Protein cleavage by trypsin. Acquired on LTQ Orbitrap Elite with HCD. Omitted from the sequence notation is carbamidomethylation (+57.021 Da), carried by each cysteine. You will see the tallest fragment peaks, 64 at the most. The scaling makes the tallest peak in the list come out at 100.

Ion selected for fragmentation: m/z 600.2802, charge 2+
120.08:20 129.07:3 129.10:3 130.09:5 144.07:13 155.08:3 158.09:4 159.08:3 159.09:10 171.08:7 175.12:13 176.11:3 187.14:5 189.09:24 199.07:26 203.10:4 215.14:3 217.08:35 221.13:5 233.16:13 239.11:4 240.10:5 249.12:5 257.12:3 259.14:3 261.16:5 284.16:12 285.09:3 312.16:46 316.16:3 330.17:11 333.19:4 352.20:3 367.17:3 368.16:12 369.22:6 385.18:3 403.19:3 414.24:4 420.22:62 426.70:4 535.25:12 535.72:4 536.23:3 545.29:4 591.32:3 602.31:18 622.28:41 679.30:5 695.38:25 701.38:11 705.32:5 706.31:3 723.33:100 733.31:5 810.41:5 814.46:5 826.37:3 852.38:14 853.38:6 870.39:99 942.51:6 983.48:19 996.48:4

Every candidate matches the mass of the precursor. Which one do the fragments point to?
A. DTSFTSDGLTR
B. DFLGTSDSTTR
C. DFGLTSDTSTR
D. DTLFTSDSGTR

D, sequence DTLFTSDSGTR.

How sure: 99%
Peak assignments: 120.08 -> imm. F, 158.09 -> y1-NH3, 159.08 -> internal-GT, 175.12 -> y1, 187.14 -> internal-TL-CO, 189.09 -> a2, 199.07 -> b2-H2O, 215.14 -> internal-TL, 217.08 -> b2, 221.13 -> internal-FT-CO, 233.16 -> internal-LF-CO, 249.12 -> internal-FT, 259.14 -> y2-NH3, 261.16 -> internal-LF, 312.16 -> b3-H2O, 316.16 -> y3-NH3, 330.17 -> b3, 333.19 -> y3, 403.19 -> y4-NH3, 420.22 -> y4, 426.70 -> y8-H2O++, 535.25 -> y5, 622.28 -> y6, 705.32 -> y7-H2O, 706.31 -> y7-NH3, 723.33 -> y7, 852.38 -> y8-H2O, 870.39 -> y8, 983.48 -> y9
Apparently also in the isolation window: QQQLVGPAMAR [z=2] - 257.12 -> b2, 385.18 -> b3, 545.29 -> y5, 602.31 -> y6, 701.38 -> y7, 814.46 -> y8, 942.51 -> y9